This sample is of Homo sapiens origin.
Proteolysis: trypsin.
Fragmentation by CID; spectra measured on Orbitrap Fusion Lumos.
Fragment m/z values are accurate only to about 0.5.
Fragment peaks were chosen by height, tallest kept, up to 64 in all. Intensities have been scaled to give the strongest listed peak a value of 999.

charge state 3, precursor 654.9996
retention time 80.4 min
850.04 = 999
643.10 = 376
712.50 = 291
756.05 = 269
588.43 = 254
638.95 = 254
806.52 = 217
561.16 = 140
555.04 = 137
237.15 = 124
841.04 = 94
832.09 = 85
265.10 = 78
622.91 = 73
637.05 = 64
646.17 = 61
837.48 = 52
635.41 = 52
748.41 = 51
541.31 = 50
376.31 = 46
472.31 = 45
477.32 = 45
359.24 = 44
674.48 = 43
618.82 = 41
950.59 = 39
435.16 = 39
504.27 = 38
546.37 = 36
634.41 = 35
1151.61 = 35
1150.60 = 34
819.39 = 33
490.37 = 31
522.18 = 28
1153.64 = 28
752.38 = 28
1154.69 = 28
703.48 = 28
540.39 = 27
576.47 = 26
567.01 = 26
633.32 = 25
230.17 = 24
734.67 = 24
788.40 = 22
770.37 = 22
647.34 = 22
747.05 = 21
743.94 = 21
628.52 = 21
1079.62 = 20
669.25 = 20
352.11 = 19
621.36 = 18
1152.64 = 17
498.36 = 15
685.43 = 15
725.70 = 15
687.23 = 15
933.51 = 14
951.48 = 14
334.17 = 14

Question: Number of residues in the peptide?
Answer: The peptide is 15 residues long.

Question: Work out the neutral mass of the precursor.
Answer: 1961.977 Da, found by subtracting 1.00728 from the m/z and multiplying the difference by 3.

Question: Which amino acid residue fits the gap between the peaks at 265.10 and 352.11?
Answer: Delta = 87.01; match: serine (S) (residue mass 87.03).

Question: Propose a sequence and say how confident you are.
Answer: TYSTSFTPMYHAVTK[+229.1629]
Confidence in the match: 99%

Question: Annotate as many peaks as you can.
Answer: {"y13^2": 850.04, "y10^2": 712.50, "y11^2": 756.05, "y8^2": 588.43, "y9^2": 638.95, "y12^2": 806.52, "y13-18^3": 561.16, "a2": 237.15, "y13-18^2": 841.04, "b2": 265.10, "y1": 376.31, "y2": 477.32, "y1-17": 359.24, "b4-18": 435.16, "b5-18": 522.18, "y3": 576.47, "b7": 788.40, "b7-18": 770.37, "b13^2": 743.94, "b3": 352.11}

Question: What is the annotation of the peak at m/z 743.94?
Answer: m/z 743.94 represents b13^2, namely the first 13 residues (TYSTSFTPMYHAV), charge 2+.